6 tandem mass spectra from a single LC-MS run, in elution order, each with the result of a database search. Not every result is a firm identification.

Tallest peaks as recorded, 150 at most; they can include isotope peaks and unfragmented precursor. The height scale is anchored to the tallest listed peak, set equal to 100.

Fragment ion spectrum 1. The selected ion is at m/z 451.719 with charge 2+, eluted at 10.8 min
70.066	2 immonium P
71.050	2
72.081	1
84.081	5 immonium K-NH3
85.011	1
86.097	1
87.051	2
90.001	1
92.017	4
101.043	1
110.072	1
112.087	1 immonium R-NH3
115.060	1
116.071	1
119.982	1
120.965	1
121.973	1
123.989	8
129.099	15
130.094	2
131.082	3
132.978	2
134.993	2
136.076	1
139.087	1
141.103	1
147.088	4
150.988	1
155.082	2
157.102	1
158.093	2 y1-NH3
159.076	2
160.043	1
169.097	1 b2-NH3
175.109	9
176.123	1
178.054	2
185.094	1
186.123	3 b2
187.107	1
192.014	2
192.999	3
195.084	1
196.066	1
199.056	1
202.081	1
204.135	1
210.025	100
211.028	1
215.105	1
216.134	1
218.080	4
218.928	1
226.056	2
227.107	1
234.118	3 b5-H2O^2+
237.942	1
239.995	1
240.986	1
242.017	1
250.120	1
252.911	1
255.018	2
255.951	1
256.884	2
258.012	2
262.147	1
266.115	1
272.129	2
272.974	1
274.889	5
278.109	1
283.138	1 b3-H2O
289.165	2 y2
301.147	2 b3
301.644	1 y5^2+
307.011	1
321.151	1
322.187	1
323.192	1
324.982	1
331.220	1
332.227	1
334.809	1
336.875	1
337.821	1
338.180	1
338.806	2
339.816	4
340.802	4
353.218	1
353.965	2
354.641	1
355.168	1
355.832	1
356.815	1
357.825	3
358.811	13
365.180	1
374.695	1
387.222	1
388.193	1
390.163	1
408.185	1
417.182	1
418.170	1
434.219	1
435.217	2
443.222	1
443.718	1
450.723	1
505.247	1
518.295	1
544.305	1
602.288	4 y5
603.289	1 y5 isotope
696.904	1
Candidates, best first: {"GKDPSENR": "fairly confident, 85%"}
PTMs: none
Formula: C35H59N13O15
Calculated monoisotopic mass: 901.4254 Da
Order not fixed by the main ion series: G1-K2, P4-E6, N7-R8

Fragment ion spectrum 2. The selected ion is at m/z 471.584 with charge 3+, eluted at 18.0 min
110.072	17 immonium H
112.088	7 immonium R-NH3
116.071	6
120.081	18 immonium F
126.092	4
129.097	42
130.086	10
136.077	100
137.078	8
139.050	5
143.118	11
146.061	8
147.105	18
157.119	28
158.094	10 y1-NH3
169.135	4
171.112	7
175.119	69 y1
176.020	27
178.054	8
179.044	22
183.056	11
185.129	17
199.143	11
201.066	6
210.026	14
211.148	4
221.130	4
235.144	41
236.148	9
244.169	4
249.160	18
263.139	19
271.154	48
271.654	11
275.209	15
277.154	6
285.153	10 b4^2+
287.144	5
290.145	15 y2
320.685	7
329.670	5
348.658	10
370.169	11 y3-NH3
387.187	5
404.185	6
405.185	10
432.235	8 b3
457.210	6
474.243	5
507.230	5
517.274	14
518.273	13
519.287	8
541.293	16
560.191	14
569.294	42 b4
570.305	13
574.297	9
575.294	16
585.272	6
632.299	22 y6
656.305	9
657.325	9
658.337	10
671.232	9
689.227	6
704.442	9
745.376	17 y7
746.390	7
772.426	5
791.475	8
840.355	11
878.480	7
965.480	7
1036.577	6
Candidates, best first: {"FRQHVLGTSPDR": "confident, 98%"}
PTMs: none
Formula: C61H97N21O18
Calculated monoisotopic mass: 1411.7320 Da
Order not fixed by the main ion series: F1-Q3, G7-P10

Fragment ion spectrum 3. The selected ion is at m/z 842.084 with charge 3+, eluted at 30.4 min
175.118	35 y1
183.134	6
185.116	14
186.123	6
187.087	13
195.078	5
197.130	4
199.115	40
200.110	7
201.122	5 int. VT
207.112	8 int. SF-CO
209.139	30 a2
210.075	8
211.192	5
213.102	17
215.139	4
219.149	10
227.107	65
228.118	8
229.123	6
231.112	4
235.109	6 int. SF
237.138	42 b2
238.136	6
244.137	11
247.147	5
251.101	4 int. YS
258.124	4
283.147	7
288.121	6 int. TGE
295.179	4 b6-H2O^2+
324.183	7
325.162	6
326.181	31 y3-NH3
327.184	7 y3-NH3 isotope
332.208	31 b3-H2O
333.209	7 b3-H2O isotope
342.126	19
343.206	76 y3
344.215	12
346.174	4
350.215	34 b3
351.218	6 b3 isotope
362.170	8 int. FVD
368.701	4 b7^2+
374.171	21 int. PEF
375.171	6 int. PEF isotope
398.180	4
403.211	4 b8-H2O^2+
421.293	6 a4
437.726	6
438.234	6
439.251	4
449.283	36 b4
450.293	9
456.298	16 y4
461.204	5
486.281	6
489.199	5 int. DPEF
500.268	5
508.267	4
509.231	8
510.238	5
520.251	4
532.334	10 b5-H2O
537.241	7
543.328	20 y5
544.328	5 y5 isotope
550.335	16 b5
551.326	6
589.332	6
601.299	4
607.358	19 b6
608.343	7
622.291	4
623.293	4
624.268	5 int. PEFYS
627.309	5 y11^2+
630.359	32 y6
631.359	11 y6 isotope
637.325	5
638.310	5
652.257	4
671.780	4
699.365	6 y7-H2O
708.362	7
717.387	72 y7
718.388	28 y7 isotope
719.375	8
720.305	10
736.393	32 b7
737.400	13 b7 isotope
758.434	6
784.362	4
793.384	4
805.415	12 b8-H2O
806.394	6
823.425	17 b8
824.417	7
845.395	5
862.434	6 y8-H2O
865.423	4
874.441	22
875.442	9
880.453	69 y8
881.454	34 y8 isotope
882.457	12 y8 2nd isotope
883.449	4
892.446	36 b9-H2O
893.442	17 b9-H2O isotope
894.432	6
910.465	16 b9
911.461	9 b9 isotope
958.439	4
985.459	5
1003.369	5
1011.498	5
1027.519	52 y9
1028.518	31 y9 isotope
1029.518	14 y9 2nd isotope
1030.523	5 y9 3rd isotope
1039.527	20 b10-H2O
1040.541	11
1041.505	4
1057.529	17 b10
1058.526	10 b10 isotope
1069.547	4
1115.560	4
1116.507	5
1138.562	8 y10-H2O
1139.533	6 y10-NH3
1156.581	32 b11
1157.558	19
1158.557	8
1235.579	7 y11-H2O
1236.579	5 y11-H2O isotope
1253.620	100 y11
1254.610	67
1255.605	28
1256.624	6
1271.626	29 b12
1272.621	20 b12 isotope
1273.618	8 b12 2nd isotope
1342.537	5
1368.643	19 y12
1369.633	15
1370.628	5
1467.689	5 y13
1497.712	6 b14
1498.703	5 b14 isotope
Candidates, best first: {"HVLVTGESSFVDPEFYSSSIPAR": "confident, 99%"}
PTMs: none
Formula: C114H170N28O37
Calculated monoisotopic mass: 2523.2282 Da
Order not fixed by the main ion series: H1-V2, P13-E14, P21-A22

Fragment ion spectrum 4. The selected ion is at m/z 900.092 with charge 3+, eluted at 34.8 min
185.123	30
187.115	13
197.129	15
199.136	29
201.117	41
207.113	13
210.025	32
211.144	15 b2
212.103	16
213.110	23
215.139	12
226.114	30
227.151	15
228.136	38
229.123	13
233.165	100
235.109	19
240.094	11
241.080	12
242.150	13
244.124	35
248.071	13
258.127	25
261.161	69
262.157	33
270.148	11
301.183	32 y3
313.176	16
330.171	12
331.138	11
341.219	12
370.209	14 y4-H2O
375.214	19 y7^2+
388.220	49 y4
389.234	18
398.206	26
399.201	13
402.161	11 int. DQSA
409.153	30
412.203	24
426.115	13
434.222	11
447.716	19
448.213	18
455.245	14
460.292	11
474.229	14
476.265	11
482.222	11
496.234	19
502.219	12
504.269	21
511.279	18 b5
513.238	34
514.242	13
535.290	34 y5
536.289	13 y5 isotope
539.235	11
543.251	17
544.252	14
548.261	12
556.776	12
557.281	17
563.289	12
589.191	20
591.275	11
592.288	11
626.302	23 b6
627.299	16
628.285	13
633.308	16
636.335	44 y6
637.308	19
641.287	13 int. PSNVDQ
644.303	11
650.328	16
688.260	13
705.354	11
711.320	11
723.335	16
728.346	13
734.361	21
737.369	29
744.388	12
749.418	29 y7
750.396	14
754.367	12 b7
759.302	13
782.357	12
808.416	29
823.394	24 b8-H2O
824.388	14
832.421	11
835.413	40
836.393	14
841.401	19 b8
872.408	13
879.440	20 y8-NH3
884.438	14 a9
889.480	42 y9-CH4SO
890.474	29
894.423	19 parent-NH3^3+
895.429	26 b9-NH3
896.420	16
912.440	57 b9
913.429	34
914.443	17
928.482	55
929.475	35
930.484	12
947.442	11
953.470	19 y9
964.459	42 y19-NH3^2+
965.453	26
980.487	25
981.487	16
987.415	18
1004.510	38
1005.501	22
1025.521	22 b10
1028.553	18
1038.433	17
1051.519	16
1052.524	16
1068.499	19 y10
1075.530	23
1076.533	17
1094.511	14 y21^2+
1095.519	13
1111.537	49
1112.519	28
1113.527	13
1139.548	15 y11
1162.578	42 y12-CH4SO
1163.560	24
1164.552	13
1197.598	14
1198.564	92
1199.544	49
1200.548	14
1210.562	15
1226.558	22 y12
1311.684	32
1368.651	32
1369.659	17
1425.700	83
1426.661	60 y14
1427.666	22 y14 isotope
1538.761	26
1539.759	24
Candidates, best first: {"LPSNVDQSALSC(+57.02)SLSADGM(+15.99)LTFSGPK": "confident, 99%"}
PTMs: carbamidomethylation on C12 and oxidation on M19
Formula: C113H184N30O42S2
Calculated monoisotopic mass: 2697.2626 Da
Order not fixed by the main ion series: L1-P2, S3-V5, S11-C12, S13-L14, G18-M19, G24-K26

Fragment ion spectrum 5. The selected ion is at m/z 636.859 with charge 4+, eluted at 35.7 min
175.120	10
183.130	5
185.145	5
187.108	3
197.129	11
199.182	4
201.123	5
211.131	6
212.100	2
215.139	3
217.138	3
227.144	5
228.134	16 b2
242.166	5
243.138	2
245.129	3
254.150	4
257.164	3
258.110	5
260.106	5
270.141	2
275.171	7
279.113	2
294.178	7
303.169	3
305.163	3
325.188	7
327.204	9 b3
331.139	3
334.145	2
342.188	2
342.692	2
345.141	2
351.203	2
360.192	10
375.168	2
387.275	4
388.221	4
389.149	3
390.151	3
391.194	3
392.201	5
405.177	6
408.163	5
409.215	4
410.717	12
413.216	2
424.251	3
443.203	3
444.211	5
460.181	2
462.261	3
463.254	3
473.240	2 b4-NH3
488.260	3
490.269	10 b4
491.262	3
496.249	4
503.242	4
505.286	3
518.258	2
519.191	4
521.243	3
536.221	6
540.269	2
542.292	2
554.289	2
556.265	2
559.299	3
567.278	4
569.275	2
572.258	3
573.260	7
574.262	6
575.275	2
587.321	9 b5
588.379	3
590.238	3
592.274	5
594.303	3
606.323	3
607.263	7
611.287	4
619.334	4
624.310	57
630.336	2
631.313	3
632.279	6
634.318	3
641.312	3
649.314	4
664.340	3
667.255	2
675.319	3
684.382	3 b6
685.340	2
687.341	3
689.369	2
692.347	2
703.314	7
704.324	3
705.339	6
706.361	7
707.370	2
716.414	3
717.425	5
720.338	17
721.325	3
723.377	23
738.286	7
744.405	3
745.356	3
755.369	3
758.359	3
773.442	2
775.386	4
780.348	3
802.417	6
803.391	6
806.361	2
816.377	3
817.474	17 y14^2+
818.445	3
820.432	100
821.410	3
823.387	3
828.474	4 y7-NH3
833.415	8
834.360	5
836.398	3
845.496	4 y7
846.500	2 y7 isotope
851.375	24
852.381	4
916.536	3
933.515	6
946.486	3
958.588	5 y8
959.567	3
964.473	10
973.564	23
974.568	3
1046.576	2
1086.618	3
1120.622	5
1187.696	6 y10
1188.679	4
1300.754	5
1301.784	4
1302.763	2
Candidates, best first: {"VQVYPPVGAM(+15.99)SVLTQLQESLLKK": "fairly confident, 90%"}
PTMs: oxidation on M10
Formula: C115H194N28O34S
Calculated monoisotopic mass: 2543.4033 Da
Order not fixed by the main ion series: V1-Q2, V7-A9, M10-L13, T14-Q15, Q17-K23

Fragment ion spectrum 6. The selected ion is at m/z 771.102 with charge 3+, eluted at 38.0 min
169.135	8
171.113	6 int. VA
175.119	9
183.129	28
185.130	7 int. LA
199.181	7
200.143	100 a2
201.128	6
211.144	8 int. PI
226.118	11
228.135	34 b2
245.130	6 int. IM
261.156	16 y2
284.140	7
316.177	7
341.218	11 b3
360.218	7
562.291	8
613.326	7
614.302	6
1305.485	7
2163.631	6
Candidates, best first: {"NILASPIMNGKDVVAIIMAVNK": "tentative, 60%"}

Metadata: The biological material was derived from Mus musculus. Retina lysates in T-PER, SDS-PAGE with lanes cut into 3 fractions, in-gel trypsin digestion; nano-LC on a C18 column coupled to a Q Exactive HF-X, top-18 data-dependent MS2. Conditions of this sample: strain: C57BL/6J; material: retina; extract: global proteome (no glycan enrichment). Cleavage enzyme: trypsin.